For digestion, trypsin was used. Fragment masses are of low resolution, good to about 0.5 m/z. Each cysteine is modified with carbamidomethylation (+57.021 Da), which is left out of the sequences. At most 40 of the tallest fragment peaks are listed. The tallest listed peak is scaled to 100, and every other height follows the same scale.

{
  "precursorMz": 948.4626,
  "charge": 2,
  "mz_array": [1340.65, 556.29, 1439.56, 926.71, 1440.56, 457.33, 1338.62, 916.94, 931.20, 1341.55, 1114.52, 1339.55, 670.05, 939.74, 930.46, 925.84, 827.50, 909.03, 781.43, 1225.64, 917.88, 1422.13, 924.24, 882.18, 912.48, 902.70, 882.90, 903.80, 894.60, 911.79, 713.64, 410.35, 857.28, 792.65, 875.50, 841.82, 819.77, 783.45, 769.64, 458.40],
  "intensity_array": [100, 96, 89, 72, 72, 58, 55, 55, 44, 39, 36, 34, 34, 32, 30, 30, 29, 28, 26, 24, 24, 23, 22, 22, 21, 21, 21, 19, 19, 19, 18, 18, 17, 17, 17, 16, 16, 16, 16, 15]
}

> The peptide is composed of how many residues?
17 amino acid residues.

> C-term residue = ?
That is lysine (K).

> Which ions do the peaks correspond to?
457.33 y4
556.29 y5
1338.62 y12
670.05 y12 2+
713.64 y13 2+
827.50 y15 2+
1225.64 b11
1340.65 b12
1439.56 b13
875.50 b16 2+
939.74 prec-H2O 2+
458.40 y4 isotope
1339.55 y12 isotope
1341.55 b12 isotope
1440.56 b13 isotope

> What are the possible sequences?
LEDISPSTHNMDVPNVK, 99%

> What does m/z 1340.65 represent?
At m/z 1340.65: b12, corresponding to the first 12 residues (LEDISPSTHNMD), charge 1+.

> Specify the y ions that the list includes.
y4, y5, y12, y13 and y15.